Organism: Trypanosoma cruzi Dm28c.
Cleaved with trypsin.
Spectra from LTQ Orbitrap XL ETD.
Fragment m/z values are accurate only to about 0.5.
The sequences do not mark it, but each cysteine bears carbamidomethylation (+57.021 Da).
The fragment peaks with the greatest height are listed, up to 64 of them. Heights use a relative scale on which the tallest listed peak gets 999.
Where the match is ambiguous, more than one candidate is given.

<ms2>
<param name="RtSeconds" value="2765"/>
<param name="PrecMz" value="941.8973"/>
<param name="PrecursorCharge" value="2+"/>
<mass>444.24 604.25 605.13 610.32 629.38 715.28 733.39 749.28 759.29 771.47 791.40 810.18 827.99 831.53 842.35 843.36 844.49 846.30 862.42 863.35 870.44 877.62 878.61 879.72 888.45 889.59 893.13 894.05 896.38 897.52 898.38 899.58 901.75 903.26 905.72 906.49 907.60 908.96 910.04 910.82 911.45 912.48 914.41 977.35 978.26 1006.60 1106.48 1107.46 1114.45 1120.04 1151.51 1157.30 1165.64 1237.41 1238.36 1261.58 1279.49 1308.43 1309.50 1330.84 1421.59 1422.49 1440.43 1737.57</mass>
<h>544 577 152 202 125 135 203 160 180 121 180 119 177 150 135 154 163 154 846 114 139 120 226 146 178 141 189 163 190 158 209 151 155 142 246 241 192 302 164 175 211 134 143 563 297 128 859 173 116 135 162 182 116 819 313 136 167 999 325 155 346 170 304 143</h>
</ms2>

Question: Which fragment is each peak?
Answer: {"1308.43": "y11", "1106.48": "y9", "862.42": "y7", "1237.41": "y10", "604.25": "y5", "977.35": "y8", "444.24": "y4", "1421.59": "y12", "1309.50": "y11 13C", "1238.36": "y10 13C", "978.26": "y8 13C", "898.38": "y15^2+", "733.39": "y6", "759.29": "b7-H2O", "791.40": "y13^2+", "888.45": "b8-H2O", "1107.46": "y9 13C", "1422.49": "y12 13C", "1279.49": "b11", "749.28": "a7", "605.13": "y5 13C", "1261.58": "b11-H2O", "715.28": "y6-H2O", "863.35": "y7 13C"}

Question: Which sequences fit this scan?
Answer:
1. STICIAMEDEECPEAK, probability 99%

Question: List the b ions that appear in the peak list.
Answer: b11.